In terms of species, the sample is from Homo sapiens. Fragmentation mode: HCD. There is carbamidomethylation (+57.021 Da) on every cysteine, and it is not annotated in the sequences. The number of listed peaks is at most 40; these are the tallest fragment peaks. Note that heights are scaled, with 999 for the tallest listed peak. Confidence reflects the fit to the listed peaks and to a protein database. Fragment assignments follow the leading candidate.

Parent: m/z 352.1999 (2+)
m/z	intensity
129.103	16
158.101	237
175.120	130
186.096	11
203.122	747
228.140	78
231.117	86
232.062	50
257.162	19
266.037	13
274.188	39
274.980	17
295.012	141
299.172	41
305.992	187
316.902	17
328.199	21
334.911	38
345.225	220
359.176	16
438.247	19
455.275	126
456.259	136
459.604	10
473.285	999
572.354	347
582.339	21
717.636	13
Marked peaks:
m/z 175.120: y1
m/z 274.188: y2
m/z 345.225: y3
m/z 473.285: y4
m/z 572.354: y5
m/z 231.117: b2
m/z 359.176: b3
m/z 257.162: y2-17
m/z 328.199: y3-17
m/z 455.275: y4-18
m/z 456.259: y4-17
m/z 203.122: a2
m/z 299.172: int(VQA)
Best hit: MVQAVR
Reliability: secure, 99%
Modified residues: none
Elemental formula: C29H54N10O8S
Matched intensity: 77%
Bond coverage: 5 of 5
Measured neutral mass: 702.385 Da
Order taken from the database: none